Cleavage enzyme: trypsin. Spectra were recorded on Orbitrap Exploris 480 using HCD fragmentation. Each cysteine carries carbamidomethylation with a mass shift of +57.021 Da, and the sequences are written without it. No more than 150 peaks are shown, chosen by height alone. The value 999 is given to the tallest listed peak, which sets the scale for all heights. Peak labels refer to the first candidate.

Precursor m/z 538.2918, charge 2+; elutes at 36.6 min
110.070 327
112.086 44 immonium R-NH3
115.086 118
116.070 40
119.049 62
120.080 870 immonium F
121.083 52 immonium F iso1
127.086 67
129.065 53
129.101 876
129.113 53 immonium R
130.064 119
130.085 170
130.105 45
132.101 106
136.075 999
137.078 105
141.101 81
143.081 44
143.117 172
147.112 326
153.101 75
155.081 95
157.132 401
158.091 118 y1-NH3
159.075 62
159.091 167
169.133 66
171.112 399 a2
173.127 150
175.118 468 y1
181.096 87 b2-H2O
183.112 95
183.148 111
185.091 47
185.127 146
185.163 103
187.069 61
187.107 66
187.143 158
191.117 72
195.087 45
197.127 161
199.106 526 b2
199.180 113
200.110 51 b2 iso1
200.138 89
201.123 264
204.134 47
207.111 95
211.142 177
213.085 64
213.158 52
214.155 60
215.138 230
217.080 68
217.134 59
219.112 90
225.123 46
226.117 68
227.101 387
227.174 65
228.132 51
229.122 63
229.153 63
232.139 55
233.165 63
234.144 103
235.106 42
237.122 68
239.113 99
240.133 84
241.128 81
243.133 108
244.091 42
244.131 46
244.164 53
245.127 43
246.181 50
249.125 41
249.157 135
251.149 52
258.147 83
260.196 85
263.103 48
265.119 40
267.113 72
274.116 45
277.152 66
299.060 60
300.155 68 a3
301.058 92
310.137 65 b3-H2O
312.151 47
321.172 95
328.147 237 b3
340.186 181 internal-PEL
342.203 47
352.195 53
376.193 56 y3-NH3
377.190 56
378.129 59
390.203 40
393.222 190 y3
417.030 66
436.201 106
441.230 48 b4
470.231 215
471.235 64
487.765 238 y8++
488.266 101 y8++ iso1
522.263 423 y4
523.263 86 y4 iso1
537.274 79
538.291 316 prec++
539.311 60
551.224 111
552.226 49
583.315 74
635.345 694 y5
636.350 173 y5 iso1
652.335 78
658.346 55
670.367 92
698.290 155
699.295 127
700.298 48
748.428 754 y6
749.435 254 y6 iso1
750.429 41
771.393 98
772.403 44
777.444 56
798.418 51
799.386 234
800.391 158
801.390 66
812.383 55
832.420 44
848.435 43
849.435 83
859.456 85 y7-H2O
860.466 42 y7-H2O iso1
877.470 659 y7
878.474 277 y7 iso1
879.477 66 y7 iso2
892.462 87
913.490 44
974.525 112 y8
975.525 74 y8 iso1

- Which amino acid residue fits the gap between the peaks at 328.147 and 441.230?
  Here the gap is 113.083, a match for leucine or isoleucine (L/I) with its residue mass of 113.084.

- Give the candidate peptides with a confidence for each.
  {"TPELIEFAR": 0.99}
Looks chimeric with: TRPDLSEIFDDSSK, charge 3, m/z 537.26; its peaks: 147.112 y1; 234.144 y2; 321.172 y3; 436.201 y4; 470.231 b4; 551.224 y5; 583.315 b5; 698.290 y6; 799.386 b7